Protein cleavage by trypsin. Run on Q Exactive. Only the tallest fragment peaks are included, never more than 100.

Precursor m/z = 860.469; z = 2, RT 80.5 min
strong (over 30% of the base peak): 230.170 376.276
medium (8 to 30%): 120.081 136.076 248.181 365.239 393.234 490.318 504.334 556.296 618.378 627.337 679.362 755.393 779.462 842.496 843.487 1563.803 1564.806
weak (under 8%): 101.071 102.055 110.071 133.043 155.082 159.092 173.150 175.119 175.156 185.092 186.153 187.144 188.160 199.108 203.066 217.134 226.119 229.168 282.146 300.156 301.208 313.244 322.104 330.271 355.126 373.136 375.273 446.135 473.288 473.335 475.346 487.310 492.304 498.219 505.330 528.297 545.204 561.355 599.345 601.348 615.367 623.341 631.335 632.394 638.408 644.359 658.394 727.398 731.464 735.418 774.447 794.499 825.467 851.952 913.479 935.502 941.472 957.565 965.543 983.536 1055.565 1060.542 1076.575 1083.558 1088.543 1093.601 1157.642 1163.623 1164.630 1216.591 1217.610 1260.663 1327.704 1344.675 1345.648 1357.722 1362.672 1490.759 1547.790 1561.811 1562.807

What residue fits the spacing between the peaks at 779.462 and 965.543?
The match is tryptophan (W): gap 186.081, residue mass 186.079.

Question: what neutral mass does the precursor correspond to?
A neutral mass of 1718.923 Da follows from (m/z − 1.00728) × 2.

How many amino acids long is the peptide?
A total of 9 residues.

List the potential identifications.
(+229.16)-YYAQWFQQK(+229.16)
Estimated confidence: 99%

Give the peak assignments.
immonium Q = 101.071, immonium F = 120.081, immonium Y = 136.076, immonium W = 159.092, whole tag = 230.170, a1 = 365.239, y1 = 376.276, b1 = 393.234, y2-NH3 = 487.310, y2 = 504.334, a2 = 528.297, b2 = 556.296, a3 = 599.345, y3-NH3 = 615.367, b3 = 627.337, y3 = 632.394, a4 = 727.398, b4 = 755.393, y4 = 779.462, precursor-NH3++ = 851.952, a5 = 913.479, b5 = 941.472, y5 = 965.543, a6 = 1060.542, y6-NH3 = 1076.575, b6 = 1088.543, y6 = 1093.601, y7 = 1164.630, b7 = 1216.591, y8 = 1327.704